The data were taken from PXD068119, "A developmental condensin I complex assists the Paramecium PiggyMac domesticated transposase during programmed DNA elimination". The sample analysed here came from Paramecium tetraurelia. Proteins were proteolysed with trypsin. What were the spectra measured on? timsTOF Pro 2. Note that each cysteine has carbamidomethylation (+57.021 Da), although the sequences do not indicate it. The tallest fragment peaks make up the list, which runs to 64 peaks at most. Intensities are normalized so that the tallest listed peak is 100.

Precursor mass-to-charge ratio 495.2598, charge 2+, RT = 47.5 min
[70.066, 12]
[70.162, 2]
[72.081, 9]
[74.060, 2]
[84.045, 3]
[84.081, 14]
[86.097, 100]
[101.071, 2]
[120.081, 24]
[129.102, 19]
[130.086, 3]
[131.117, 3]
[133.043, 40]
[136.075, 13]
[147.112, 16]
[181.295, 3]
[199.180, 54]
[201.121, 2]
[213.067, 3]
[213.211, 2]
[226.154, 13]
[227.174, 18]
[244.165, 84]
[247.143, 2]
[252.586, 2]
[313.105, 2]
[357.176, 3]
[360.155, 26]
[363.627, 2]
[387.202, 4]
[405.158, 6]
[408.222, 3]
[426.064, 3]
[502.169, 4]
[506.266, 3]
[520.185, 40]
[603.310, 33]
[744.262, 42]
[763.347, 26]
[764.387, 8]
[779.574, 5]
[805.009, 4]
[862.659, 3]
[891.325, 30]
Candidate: LLCPFDPK
Confidence in the match: 0.99
Modified residues: only the fixed ones
Molecular formula: C46H72N10O12S
Calculated mass: 988.5052 Da
Share of listed intensity explained: 77%
Measured neutral mass: 988.505 Da
Order not fixed by the main ion series: P4-D6
What each peak is: Imm-P 70.066, Imm-K-NH3 84.081, Imm-L/I 86.097, Imm-F 120.081, y1-H2O+ 129.102, y1-NH3+ 130.086, Imm-C(cam) 133.043, y1+ 147.112, a2+ 199.180, y2-H2O+ 226.154, b2+ 227.174, y2+ 244.165, int(PFD) 360.155, b3+ 387.202, int(CPF) 405.158, int(CPFD) 520.185, y5+ 603.310, y6+ 763.347